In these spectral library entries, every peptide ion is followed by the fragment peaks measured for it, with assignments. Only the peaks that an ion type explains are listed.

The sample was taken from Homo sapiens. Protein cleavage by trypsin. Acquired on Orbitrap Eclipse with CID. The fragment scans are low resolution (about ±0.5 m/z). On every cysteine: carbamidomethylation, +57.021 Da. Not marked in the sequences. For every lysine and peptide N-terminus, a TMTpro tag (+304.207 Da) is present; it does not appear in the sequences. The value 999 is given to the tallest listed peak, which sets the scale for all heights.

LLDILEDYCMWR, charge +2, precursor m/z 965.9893
418.30 209 b1
646.42 582 b3
647.43 168 b3+i
759.53 239 b4
815.37 999 y5
872.65 214 b5
930.46 425 y6
931.58 255 y6+i
1001.61 197 b6
1059.38 176 y7
1116.69 650 b7
1172.51 302 y8
1285.55 696 y9
1286.59 262 y9+i
1400.57 252 y10
1513.69 372 y11
Estimated confidence: 0.99